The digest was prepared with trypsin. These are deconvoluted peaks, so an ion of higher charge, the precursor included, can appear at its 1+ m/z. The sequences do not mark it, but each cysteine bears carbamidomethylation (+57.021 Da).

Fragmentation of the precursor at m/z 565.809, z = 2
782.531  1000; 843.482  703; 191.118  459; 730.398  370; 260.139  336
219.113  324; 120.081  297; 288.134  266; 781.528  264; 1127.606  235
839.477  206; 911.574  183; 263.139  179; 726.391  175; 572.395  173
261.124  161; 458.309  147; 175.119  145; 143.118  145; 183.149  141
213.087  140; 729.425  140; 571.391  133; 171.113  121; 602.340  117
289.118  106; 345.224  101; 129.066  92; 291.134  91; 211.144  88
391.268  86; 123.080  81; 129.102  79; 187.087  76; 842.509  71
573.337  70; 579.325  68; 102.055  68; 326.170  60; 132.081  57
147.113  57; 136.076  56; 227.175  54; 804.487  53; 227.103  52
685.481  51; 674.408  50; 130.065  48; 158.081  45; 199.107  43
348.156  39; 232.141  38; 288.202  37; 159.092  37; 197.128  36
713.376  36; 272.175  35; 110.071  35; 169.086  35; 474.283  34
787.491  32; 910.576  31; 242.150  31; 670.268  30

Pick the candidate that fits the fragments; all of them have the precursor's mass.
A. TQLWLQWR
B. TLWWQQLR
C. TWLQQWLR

Best fit: C
How many b and y ions does each candidate match? 2 for A, 3 for B and 7 for C.

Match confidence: 99%
Assignments: 159.092 = W immonium, 175.119 = y1, 260.139 = a2, 288.134 = b2, 288.202 = y2, 474.283 = y3, 602.340 = y4, 713.376 = y5-NH3, 730.398 = y5, 843.482 = y6